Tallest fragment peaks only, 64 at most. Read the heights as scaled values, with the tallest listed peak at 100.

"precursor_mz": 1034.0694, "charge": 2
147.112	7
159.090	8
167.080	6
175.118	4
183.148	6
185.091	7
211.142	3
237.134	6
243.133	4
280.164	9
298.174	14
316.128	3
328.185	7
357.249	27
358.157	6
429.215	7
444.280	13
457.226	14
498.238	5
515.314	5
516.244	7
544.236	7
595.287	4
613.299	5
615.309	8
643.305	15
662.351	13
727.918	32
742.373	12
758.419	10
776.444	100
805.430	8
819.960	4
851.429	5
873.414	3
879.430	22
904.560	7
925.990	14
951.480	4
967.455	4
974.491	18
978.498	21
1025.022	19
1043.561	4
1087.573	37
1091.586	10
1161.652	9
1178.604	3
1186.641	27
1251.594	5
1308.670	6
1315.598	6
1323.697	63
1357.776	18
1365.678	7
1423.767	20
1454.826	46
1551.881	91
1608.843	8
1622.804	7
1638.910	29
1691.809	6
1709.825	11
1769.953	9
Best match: PSLMSPPPVQEGGLLLYLR
Certainty: secure
Precursor error: +0.4 ppm; Bond coverage: 9 of 18; Measured neutral mass: 2066.124 Da; Order taken from the database: P1-S2, P8-V9, Q10-E11, G12-L18
Fragment assignments: 167.080 [b2-18], 175.118 [y1], 185.091 [b2], 280.164 [b3-18], 298.174 [b3], 316.128 [MSP internal], 429.215 [b4], 498.238 [b5-18], 516.244 [b5], 595.287 [b6-18], 613.299 [b6], 727.918 [y13^2+], 776.444 [y14^2+], 819.960 [y15^2+], 904.560 [y8], 1161.652 [y10], 1357.776 [y12], 1454.826 [y13], 1551.881 [y14], 1638.910 [y15], 1769.953 [y16]

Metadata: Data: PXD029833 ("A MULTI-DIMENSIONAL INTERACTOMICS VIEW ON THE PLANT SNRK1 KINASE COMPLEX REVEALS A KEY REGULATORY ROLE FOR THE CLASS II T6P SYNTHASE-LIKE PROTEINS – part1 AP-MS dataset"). Organism: Arabidopsis thaliana. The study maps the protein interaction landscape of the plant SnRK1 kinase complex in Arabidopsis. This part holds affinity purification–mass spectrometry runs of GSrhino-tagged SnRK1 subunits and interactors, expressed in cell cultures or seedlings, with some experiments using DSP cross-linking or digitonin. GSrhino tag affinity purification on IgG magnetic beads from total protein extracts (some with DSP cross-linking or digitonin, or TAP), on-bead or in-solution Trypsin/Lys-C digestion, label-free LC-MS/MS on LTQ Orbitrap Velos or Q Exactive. The enzyme used for digestion was trypsin.